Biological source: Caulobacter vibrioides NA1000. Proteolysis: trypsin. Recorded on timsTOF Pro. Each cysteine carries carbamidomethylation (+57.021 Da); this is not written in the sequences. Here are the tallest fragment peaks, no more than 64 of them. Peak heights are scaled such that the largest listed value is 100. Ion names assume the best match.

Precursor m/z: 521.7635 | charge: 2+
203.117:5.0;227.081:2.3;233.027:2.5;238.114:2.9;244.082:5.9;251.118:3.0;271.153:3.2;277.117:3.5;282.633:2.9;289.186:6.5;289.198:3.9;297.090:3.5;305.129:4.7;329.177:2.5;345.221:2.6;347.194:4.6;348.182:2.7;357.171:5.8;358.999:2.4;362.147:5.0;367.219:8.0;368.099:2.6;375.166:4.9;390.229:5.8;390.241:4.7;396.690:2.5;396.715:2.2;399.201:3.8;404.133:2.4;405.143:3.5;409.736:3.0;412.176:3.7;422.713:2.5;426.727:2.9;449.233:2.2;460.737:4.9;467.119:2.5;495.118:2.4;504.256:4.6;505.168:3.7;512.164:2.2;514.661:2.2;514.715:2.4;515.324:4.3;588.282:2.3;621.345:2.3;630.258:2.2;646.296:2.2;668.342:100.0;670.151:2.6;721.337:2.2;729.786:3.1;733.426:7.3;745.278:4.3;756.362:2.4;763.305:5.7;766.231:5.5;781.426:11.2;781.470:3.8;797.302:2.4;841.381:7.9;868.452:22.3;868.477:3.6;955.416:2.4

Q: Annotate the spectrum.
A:
  289.186 y_3 +AAK
  390.229 y_4 +T
  668.342 y_6 +FM
  781.426 y_7 +I
  868.452 y_8 +S
  357.171 b_4-H2O
  375.166 int(MTAA)

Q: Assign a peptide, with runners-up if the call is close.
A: {"SSSIFMTAAK": 0.99}